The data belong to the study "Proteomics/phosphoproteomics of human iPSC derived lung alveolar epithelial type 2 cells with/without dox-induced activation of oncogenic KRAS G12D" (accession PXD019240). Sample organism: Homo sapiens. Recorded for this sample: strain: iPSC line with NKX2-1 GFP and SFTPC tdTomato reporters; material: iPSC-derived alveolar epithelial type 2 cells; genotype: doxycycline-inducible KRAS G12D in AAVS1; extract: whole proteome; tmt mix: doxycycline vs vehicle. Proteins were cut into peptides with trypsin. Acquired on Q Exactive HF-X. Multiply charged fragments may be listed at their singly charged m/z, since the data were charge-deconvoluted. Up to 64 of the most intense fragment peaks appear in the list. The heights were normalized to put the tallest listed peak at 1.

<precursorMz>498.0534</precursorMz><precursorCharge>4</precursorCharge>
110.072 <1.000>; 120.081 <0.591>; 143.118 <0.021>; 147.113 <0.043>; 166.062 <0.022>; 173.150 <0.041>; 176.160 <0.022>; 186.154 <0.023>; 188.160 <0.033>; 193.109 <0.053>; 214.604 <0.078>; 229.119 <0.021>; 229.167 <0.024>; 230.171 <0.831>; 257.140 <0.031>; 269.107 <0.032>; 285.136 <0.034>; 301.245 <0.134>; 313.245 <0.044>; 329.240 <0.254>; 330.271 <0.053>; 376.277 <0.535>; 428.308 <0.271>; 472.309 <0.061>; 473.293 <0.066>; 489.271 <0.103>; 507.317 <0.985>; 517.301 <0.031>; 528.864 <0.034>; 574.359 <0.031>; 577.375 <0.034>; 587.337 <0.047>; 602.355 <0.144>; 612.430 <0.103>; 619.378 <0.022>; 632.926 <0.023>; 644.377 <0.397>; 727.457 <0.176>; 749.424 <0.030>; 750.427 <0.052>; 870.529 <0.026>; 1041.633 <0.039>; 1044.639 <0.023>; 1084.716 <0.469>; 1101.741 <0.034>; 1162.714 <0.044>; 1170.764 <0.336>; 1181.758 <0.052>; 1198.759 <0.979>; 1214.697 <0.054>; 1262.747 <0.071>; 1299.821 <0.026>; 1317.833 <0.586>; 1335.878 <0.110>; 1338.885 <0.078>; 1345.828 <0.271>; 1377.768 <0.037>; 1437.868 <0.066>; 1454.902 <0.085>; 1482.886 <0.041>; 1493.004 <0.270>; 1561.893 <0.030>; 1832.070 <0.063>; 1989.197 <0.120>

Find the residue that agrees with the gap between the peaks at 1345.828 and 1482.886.
Observed difference: 137.058. Matching residue: histidine (H). Residue mass: 137.059.

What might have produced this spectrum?
* [TMT6plex]-VVALDK[TMT6plex]NFHMK[TMT6plex]	0.99

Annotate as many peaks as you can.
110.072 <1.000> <imm(H)>; 120.081 <0.591> <imm(F)>; 143.118 <0.021> <unknown>; 147.113 <0.043> <unknown>; 166.062 <0.022> <unknown>; 173.150 <0.041> <unknown>; 176.160 <0.022> <unknown>; 186.154 <0.023> <unknown>; 188.160 <0.033> <unknown>; 193.109 <0.053> <unknown>; 214.604 <0.078> <unknown>; 229.119 <0.021> <internal LD>; 229.167 <0.024> <unknown>; 230.171 <0.831> <tag ion>; 257.140 <0.031> <internal FH-CO>; 269.107 <0.032> <internal HM>; 285.136 <0.034> <internal FH>; 301.245 <0.134> <a1>; 313.245 <0.044> <unknown>; 329.240 <0.254> <b1>; 330.271 <0.053> <unknown>; 376.277 <0.535> <y1>; 428.308 <0.271> <b2>; 472.309 <0.061> <internal K[TMT6plex]N>; 473.293 <0.066> <internal DK[TMT6plex]>; 489.271 <0.103> <unknown>; 507.317 <0.985> <y2>; 517.301 <0.031> <unknown>; 528.864 <0.034> <unknown>; 574.359 <0.031> <unknown>; 577.375 <0.034> <unknown>; 587.337 <0.047> <internal DK[TMT6plex]N>; 602.355 <0.144> <unknown>; 612.430 <0.103> <b4>; 619.378 <0.022> <internal K[TMT6plex]NF>; 632.926 <0.023> <unknown>; 644.377 <0.397> <y3>; 727.457 <0.176> <b5>; 749.424 <0.030> <unknown>; 750.427 <0.052> <unknown>; 870.529 <0.026> <unknown>; 1041.633 <0.039> <unknown>; 1044.639 <0.023> <unknown>; 1084.716 <0.469> <b6>; 1101.741 <0.034> <unknown>; 1162.714 <0.044> <unknown>; 1170.764 <0.336> <a7>; 1181.758 <0.052> <unknown>; 1198.759 <0.979> <b7>; 1214.697 <0.054> <unknown>; 1262.747 <0.071> <y6>; 1299.821 <0.026> <unknown>; 1317.833 <0.586> <a8>; 1335.878 <0.110> <unknown>; 1338.885 <0.078> <unknown>; 1345.828 <0.271> <b8>; 1377.768 <0.037> <y7>; 1437.868 <0.066> <unknown>; 1454.902 <0.085> <a9>; 1482.886 <0.041> <b9>; 1493.004 <0.270> <unknown>; 1561.893 <0.030> <y9>; 1832.070 <0.063> <unknown>; 1989.197 <0.120> <precursor>

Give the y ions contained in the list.
y1, y2, y3, y6, y7 and y9.

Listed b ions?
b1, b2, b4, b5, b6, b7, b8 and b9.

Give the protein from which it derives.
Zyxin (ZYX, Q15942), residues 523 to 533.